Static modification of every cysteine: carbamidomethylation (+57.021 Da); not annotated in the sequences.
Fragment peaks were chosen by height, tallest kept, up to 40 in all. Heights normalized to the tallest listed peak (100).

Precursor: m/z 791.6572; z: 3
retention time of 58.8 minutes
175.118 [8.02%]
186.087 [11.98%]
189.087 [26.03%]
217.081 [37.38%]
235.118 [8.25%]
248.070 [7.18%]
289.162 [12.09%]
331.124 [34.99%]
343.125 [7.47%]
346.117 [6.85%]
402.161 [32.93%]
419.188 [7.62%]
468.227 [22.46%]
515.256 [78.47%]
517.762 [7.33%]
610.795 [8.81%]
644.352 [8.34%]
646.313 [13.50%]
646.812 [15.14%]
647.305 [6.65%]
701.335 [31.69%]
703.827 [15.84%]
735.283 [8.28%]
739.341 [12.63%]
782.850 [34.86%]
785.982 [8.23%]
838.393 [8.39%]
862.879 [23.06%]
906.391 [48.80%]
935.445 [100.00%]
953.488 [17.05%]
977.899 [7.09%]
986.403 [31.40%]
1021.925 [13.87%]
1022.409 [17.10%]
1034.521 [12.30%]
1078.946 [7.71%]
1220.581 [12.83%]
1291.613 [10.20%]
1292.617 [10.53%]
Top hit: SENACSCSADAGEVPHWPENR
Match confidence: firm, 99%
Mods: only the fixed ones
Molecular formula: C95H141N31O37S2
Calculated monoisotopic mass: 2371.9546 Da
Precursor mass error: -2.0 ppm
Bond coverage: 16 of 20
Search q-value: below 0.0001
Protein match: Nuclear pore complex protein Nup153 (Nup153, A0A8C2MQX2)
Observed mass: 2371.950 Da
Order taken from the database: S1-E2, C7-S8, G12-E13, P18-E19
Fragment annotation:
- 175.118: y1
- 186.087: internal NA
- 189.087: a2
- 217.081: b2
- 235.118: internal PH
- 248.070: internal CS
- 289.162: y2
- 331.124: b3
- 346.117: internal NAC
- 402.161: b4
- 468.227: y7^2+
- 515.256: y4
- 517.762: y8^2+
- 610.795: y10^2+
- 646.313: y11^2+
- 646.812: y11^2+ M+1
- 701.335: y5
- 703.827: y12^2+
- 739.341: y13^2+
- 785.982: precursor-NH3^3+
- 838.393: y6
- 862.879: y15^2+
- 906.391: y16^2+
- 935.445: y7
- 977.899: y17-NH3^2+
- 986.403: y17^2+
- 1021.925: y18^2+
- 1034.521: y8
- 1078.946: y19^2+
- 1220.581: y10
- 1291.613: y11
- 1292.617: y11 M+1

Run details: Taxonomy: Cricetulus griseus. Sample details: strain: CHO-K1 (monoclonal antibody producing); material: cells; medium: SFM-II; treatment: 37 °C (no shift). Protease: trypsin. The instrument was Orbitrap Eclipse, and the fragmentation method was HCD.